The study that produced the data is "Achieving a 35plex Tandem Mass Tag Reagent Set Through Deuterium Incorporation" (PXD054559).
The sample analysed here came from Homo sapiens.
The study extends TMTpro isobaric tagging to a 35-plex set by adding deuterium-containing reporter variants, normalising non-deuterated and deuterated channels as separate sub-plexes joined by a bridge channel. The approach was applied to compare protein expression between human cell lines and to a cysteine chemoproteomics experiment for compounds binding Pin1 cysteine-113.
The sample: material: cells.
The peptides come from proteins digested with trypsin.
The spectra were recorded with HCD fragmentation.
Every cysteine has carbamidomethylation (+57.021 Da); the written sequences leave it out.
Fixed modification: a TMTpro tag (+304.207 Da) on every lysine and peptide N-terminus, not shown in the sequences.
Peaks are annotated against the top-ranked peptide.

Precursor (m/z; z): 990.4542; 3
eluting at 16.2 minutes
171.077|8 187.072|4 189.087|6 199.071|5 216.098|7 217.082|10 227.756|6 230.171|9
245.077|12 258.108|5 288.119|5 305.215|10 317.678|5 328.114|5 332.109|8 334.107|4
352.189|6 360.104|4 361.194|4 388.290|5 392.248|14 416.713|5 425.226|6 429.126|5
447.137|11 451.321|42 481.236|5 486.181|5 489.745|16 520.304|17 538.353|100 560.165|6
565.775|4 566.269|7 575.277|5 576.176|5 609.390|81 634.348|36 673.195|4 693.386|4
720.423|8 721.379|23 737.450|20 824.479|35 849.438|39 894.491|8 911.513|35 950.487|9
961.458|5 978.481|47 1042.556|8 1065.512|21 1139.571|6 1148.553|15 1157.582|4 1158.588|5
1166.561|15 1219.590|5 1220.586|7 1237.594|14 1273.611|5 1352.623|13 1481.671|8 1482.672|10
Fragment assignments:
m/z 451.321: y1 +K
m/z 538.353: y2 +S
m/z 609.390: y3 +A
m/z 737.450: y4 +Q
m/z 824.479: y5 +S
m/z 911.513: y6 +S
m/z 1042.556: y7 +M
m/z 1157.582: y8 +D
m/z 392.248: b1 +S
m/z 520.304: b2 +Q
m/z 634.348: b3 +N
m/z 721.379: b4 +S
m/z 849.438: b5 +Q
m/z 978.481: b6 +E
m/z 1065.512: b7 +S
m/z 1166.561: b8 +T
m/z 1237.594: b9 +A
m/z 1352.623: b10 +D
m/z 1481.671: b11 +E
m/z 720.423: y4-17
m/z 894.491: y6-17
m/z 1139.571: y8-18
m/z 961.458: b6-17
m/z 1148.553: b8-18
m/z 1219.590: b9-18
m/z 693.386: a4
m/z 950.487: a6
m/z 171.077: internal-ST-18
m/z 187.072: internal-AD
m/z 189.087: internal-ST
m/z 199.071: internal-ES-18
m/z 216.098: internal-SQ
m/z 217.082: internal-ES
m/z 245.077: internal-DE
m/z 258.108: internal-QE
m/z 288.119: internal-TAD
m/z 332.109: internal-DES
m/z 334.107: internal-DMS
m/z 360.104: internal-EDD
m/z 447.137: internal-SEDD
m/z 305.215: cleaved tag
m/z 1158.588: y8+i
m/z 1220.586: b9-18+i
m/z 1482.672: b11+i
Top hit: SQNSQESTADESEDDMSSQASK
Probability correct: 99%
Alternatives: none
Calculated mass: 2968.3337 Da | Mass error: +2.4 ppm | Intensity explained: 86% | Bond coverage: 19 of 21 | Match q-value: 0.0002 | Source protein: Fanconi anemia group D2 protein (FANCD2, Q9BXW9) | Location: 1401-1422 | Organism: Homo sapiens | Precursor neutral mass: 2968.341 Da | Order not shown by the fragments: S12-D14